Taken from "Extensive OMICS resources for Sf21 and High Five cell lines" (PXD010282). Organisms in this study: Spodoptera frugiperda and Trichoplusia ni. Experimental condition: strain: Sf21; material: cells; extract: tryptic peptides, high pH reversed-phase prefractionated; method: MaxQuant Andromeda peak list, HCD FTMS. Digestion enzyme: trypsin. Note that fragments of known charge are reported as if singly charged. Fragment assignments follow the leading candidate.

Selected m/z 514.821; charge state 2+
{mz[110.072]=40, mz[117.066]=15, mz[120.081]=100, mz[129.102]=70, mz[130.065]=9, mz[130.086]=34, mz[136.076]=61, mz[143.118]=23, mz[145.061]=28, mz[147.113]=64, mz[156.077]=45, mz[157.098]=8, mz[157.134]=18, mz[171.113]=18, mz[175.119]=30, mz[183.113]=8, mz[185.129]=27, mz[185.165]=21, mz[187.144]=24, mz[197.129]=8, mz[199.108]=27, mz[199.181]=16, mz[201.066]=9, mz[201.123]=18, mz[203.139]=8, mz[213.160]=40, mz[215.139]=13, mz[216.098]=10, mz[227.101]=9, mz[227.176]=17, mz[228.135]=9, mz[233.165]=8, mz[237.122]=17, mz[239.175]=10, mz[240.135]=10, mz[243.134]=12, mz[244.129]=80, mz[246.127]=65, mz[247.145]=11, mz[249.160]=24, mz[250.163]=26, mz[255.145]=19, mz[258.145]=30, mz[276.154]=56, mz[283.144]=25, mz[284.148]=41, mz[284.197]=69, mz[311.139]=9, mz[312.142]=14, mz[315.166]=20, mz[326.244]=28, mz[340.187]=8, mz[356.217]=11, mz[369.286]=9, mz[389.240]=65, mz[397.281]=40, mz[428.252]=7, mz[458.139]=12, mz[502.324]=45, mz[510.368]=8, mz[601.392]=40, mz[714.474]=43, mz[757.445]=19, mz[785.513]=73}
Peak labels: y1 (147.113), y2 (276.154), y3 (389.240), y4 (502.324), y5 (601.392), y6 (714.474), y7 (785.513), b2 (145.061), b3 (244.129), b4 (315.166), b5 (428.252), y1-18 (129.102), y1-17 (130.086), y2-18 (258.145), a2 (117.066), int. GVA (228.135), int. VAL (284.197), int. LVI (326.244), int. ILE (356.217), int. ALVI (397.281)
Peptide call: SGVALVILEK - 99%
Calculated monoisotopic mass: 1027.6277 Da | Share of listed intensity explained: 46% | Cleavages seen: 8 of 9 | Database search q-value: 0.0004 | Protein: m7GpppX diphosphatase (LOC118276786, A0A9R0DFH5) | Organism: Spodoptera frugiperda | Measured neutral mass: 1027.627 Da | Stretches of unproven order: S1-G2